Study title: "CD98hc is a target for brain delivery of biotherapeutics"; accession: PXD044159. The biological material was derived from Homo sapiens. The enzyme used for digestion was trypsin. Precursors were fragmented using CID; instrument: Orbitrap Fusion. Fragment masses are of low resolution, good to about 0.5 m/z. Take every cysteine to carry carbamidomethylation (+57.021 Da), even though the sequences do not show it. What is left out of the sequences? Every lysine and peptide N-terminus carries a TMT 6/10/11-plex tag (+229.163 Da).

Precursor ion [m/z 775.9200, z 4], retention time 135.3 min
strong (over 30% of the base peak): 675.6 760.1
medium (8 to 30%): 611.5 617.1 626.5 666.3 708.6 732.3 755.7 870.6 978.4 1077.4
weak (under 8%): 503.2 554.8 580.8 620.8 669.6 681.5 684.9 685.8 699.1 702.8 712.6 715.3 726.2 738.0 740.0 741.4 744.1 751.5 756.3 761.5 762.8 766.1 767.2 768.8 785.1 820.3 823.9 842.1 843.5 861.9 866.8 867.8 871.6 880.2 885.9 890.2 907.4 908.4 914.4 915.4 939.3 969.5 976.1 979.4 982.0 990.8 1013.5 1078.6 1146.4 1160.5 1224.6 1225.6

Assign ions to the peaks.
675.6 b17^3+; 626.5 b16^3+; 708.6 b18^3+; 611.5 b10^2+; 755.7 y21^3+; 870.6 b15^2+; 732.3 b19^3+; 978.4 y9; 1077.4 y10; 1078.6 y10 isotope; 907.4 y8; 503.2 y5; 979.4 y9 isotope

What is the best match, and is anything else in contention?
LRPGSPSLALFLSNGHFVAQM[+15.9949]EGLGTR, confident, 99%

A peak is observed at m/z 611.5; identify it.
Peak at m/z 611.5, assigned b10^2+: the first 10 residues (LRPGSPSLAL), charge 2+.

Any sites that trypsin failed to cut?
No missed sites.

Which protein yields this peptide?
Laminin subunit alpha-5 (LAMA5, O15230), residues 3385 to 3411.